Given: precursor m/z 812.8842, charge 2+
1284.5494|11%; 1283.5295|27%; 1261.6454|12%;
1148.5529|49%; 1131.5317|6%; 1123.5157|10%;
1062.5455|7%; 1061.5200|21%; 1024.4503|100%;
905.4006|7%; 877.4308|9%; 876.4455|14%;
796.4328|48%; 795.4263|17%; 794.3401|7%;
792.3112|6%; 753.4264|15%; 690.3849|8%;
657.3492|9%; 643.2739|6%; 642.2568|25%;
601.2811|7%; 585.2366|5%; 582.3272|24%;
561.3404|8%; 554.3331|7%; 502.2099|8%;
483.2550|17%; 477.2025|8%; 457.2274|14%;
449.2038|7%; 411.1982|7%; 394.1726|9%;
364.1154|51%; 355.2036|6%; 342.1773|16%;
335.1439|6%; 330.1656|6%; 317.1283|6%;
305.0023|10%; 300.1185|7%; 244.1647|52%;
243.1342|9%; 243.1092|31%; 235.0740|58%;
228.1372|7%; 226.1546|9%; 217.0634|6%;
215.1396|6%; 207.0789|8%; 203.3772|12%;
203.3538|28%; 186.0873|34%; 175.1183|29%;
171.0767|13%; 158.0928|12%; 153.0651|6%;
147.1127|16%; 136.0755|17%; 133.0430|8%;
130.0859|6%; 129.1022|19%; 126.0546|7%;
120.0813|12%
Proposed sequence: M(+15.99)SEISGQGEEGFLPK 0.99
Molecular formula: C69H109N17O26S; Theoretical neutral mass: 1623.7450 Da; Neutral mass: 1623.754 Da; Specificity: one end was not made by the enzyme; Residues whose order the peaks leave open: M1-S2, G6-Q7, G8-E9, G11-L13
What each peak is: Imm-F at 120.0813, y1-18 at 129.1022, y1-17 at 130.0859, y1 at 147.1127, b2-64 at 171.0767, a2 at 207.0789, b2-18 at 217.0634, y2-18 at 226.1546, b2 at 235.0740, int. GQG at 243.1092, y2 at 244.1647, b3-64 at 300.1185, int. SEI at 330.1656, b3 at 364.1154, a4 at 449.2038, b4 at 477.2025, y5 at 561.3404, y6 at 690.3849, y8 at 876.4455, y10 at 1061.5200, y11-17 at 1131.5317, y11 at 1148.5529, y12 at 1261.6454

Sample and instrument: The protease here was trypsin. Fragmentation: HCD; instrument: Q Exactive HF-X.